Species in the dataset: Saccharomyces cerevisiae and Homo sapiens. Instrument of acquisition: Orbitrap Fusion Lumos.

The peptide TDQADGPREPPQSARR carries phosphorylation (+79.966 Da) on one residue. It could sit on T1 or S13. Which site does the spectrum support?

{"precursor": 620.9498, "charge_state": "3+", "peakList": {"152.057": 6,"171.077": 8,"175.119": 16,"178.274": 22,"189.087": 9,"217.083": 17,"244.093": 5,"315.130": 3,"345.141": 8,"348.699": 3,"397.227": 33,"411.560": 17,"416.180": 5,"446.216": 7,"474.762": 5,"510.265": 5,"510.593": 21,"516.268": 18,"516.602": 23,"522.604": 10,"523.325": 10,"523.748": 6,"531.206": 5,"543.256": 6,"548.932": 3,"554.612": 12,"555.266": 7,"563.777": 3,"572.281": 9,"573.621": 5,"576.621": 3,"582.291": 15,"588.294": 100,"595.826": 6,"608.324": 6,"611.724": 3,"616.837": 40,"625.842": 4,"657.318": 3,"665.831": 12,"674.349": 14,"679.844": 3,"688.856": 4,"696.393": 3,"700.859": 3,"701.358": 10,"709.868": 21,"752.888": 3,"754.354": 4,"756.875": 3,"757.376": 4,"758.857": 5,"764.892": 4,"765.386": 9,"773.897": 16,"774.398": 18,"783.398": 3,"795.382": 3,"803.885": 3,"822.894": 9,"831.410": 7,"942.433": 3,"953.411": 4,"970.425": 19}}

The modification sits at S13, so the peptide is TDQADGPREPPQS[+79.9663]ARR. When tested against b2 at 217.083, y14^2 at 822.894 and b9 at 970.425, the placement at S13 holds and the placement at T1 does not.

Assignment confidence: 99%
Ion assignments:
* 588.294 = p-H3PO4^3
* 616.837 = y11-H3PO4^2
* 397.227 = y7-H3PO4^2
* 709.868 = y13-H3PO4^2
* 970.425 = b9
* 774.398 = y14-H3PO4^2 iso1
* 217.083 = b2
* 175.119 = y1
* 773.897 = y14-H3PO4^2
* 674.349 = y12-H3PO4^2
* 822.894 = y14^2
* 189.087 = a2
* 345.141 = b3
* 831.410 = y15-H3PO4^2
* 446.216 = y7^2
* 244.093 = internal DQ
* 416.180 = b4
* 531.206 = b5
* 758.857 = y13^2
* 548.932 = y14^3
* 348.699 = y6-H3PO4^2
* 696.393 = y6-H3PO4
* 942.433 = a9
* 315.130 = internal DQA